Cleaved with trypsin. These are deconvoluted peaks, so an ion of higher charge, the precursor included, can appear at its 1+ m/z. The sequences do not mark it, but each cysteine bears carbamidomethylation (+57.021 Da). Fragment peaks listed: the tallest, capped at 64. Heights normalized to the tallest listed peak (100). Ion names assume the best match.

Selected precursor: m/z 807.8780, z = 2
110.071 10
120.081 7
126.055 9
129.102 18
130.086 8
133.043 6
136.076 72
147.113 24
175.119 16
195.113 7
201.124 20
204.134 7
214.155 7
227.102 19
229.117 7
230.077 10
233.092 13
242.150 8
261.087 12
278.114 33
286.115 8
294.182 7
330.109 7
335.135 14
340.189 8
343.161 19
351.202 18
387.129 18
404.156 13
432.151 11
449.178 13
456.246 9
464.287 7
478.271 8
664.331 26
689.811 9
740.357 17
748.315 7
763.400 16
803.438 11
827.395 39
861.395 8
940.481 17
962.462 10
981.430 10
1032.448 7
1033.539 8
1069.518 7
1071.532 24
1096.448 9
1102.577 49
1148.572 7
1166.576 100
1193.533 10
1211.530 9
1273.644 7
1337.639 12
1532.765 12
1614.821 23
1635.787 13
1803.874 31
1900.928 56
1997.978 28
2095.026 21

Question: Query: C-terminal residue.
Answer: Lysine (K).

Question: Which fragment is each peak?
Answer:
147.113 → y1+ +K
478.271 → y4+ +M[Oxidation]LA
664.331 → y6+ +GE
827.395 → y7+ +Y
940.481 → y8+ +I
1069.518 → y9+ +E
1166.576 → y10+ +P
1337.639 → y12+ +GN
278.114 → b2+ +YN
335.135 → b3+ +G
449.178 → b4+ +N
129.102 → y1-H2O+
130.086 → y1-NH3+
201.124 → y2-NH3+
763.400 → y7-CH4SO+
1102.577 → y10-CH4SO+
1148.572 → y10-H2O+
1273.644 → y12-CH4SO+
261.087 → b2-NH3+
432.151 → b4-NH3+
286.115 → int(NGN)
340.189 → int(PEI)
136.076 → imm. Y

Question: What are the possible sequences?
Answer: YNGNPEIYGEM[Oxidation]LAK
How sure: 0.99

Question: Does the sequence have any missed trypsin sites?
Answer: Missed sites: 0.